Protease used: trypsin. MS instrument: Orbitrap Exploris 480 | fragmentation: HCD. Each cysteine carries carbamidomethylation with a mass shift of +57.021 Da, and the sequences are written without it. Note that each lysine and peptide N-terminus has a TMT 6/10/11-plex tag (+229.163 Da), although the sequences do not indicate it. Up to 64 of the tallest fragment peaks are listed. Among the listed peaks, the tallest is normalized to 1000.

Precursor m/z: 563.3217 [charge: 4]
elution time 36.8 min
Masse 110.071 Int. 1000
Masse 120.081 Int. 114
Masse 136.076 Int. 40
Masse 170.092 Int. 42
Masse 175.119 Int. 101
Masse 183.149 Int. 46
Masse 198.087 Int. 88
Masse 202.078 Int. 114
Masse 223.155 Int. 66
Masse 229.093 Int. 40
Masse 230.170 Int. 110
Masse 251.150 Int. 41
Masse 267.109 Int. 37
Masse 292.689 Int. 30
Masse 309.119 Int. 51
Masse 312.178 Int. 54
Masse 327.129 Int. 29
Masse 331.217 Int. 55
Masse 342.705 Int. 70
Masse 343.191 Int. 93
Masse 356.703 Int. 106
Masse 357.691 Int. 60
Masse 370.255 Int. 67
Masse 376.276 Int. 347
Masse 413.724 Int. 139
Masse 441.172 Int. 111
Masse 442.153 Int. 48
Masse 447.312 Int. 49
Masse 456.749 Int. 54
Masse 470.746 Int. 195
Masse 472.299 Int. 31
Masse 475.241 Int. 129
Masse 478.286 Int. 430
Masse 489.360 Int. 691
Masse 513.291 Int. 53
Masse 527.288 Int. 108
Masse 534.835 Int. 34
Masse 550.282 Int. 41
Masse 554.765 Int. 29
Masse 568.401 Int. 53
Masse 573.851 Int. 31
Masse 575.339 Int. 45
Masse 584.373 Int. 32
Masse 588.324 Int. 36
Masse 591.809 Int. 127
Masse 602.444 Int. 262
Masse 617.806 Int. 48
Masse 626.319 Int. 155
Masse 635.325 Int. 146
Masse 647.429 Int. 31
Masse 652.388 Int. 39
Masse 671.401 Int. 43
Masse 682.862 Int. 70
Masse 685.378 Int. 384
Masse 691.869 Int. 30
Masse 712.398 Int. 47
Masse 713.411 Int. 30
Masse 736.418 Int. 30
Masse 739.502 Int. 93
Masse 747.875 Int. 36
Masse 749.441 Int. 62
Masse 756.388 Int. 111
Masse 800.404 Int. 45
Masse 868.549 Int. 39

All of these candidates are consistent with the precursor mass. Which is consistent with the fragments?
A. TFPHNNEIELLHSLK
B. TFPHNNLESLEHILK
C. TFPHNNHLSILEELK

It is B, TFPHNNLESLEHILK. Matched b and y ions by option: 11 for A, 20 for B and 9 for C.

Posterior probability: 99%
Fragment ions: imm. H = 110.071; imm. F = 120.081; internal HI-CO = 223.155; internal NN = 229.093; intact tag = 230.170; internal HI = 251.150; internal EH = 267.109; b1 = 331.217; b4++ = 356.703; y4++ = 370.255; y1 = 376.276; b5++ = 413.724; b6++ = 470.746; b2 = 478.286; y2 = 489.360; b7++ = 527.288; y7++ = 534.835; b12+++ = 550.282; b3 = 575.339; b8++ = 591.809; y3 = 602.444; b9-H2O++ = 626.319; b9++ = 635.325; b10-H2O++ = 682.862; b10++ = 691.869; b4 = 712.398; y4 = 739.502; b11-NH3++ = 747.875; b11++ = 756.388; y5 = 868.549